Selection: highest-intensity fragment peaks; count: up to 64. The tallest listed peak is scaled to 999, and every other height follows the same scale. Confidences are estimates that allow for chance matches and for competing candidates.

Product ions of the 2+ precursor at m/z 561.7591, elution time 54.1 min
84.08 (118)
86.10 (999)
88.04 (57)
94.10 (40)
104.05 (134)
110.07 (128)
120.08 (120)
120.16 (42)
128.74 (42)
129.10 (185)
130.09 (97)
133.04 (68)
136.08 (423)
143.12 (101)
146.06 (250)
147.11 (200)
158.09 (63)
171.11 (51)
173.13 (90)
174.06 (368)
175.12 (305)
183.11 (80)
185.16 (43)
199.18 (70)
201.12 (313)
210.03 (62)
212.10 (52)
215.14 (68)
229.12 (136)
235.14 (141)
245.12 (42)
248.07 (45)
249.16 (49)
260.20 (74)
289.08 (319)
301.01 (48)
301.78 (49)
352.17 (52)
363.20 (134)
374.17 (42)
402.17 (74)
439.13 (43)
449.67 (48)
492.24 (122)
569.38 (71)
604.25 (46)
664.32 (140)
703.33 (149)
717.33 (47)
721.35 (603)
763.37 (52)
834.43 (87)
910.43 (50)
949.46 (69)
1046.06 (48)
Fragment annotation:
y1: 175.12
y3: 363.20
y4: 492.24
y6: 664.32
y7: 721.35
y8: 834.43
y9: 949.46
b1: 174.06
b2: 289.08
b3: 402.17
y1-NH3: 158.09
y7-H2O: 703.33
y7-H2O++: 352.17
a1: 146.06
a3: 374.17
int. LG-CO: 143.12
int. LG: 171.11
int. DL-CO: 201.12
int. DL: 229.12
L/I immonium: 86.10
D immonium: 88.04
M immonium: 104.05
Peptide call: (+42.01)-MDLGTAESTR, probability 99%
Mods: acetylation on the N-terminus; Molecular formula: C44H75N13O19S; Calculated monoisotopic mass: 1121.5023 Da; Share of listed intensity explained: 62%; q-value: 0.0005; Organism: Mus musculus; Order not shown by the fragments: T5-A6, S8-T9

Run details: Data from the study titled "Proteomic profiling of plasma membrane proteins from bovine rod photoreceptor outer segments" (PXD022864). Species listed for the study: Bos taurus and Mus musculus. Proteolysis: trypsin. How were the spectra acquired? On Q Exactive HF, using HCD.